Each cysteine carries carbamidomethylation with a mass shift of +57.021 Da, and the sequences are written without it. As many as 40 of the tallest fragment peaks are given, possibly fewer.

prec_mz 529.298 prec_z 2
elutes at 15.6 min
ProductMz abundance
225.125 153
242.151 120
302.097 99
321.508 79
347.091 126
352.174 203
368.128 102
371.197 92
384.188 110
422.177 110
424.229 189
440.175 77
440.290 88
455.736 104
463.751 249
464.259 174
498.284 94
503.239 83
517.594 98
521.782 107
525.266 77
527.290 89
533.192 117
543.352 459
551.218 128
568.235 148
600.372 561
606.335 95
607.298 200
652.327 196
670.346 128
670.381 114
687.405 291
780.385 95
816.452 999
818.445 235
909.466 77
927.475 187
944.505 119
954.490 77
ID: LQESGPSLVK
Est. probability: 99%
PTMs: none; Formula: C46H80N12O16; Calculated mass: 1056.5815 Da; Matched intensity: 49%; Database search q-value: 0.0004; Precursor neutral mass: 1056.581 Da; Order not shown by the fragments: P6-K10
Identified fragments: 225.13 -> b2-17 | 242.15 -> b2 | 371.20 -> b3 | 463.75 -> y9-18^2+ | 543.35 -> y5 | 600.37 -> y6 | 670.38 -> y7-17 | 687.41 -> y7 | 816.45 -> y8 | 927.48 -> y9-17 | 944.51 -> y9

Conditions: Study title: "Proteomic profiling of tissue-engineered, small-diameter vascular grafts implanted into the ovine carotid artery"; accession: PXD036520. The biological material was derived from Ovis aries. Proteomic profiling of biodegradable small-diameter tissue-engineered vascular grafts explanted from the sheep carotid artery after long-term implantation, to find molecular signatures of graft remodelling or failure. Grafts are compared with intact contralateral carotid arteries from the same animals. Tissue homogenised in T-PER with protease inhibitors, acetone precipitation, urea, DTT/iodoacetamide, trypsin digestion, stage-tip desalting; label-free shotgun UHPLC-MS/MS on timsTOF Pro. The proteins underwent trypsin digestion. The spectra were recorded on timsTOF Pro.